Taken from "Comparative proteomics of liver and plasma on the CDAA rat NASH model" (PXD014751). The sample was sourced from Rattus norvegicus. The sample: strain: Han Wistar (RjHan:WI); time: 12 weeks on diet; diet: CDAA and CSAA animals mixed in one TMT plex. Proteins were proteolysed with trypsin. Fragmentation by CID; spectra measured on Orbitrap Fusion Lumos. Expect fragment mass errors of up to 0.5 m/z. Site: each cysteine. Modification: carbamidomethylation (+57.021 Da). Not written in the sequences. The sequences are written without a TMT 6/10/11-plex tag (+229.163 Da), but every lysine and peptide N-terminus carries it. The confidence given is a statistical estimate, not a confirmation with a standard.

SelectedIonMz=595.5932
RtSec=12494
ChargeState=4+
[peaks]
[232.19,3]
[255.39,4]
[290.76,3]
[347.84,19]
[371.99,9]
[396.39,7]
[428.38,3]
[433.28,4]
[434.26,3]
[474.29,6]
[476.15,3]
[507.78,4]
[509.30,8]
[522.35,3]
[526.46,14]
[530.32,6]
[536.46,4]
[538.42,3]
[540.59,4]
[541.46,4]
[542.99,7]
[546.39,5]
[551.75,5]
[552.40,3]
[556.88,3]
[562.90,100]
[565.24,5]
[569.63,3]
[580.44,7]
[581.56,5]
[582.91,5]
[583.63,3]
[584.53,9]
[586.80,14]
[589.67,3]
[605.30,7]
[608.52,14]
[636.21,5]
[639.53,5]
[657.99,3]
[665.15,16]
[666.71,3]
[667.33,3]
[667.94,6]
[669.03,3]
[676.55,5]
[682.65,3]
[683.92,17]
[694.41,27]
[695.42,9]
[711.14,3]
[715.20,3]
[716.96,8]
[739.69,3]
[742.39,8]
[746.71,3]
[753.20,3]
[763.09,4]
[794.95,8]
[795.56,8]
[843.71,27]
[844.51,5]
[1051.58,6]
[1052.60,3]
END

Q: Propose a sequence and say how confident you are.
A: AAHANPPTLLLPVIHMLEGR, 99%

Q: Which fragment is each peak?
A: [(232.19, "y2"), (347.84, "b5^2"), (371.99, "y6^2"), (474.29, "y4"), (509.30, "b3"), (526.46, "y9^2"), (562.90, "y15^3"), (580.44, "b4"), (582.91, "y10^2"), (605.30, "y5"), (608.52, "b10^2"), (639.53, "y11^2"), (665.15, "b11^2"), (694.41, "b5"), (695.42, "b5 M+1"), (716.96, "b18^3"), (742.39, "y6"), (763.09, "b13^2"), (794.95, "y14^2"), (843.71, "y15^2"), (1051.58, "y9"), (1052.60, "y9 M+1")]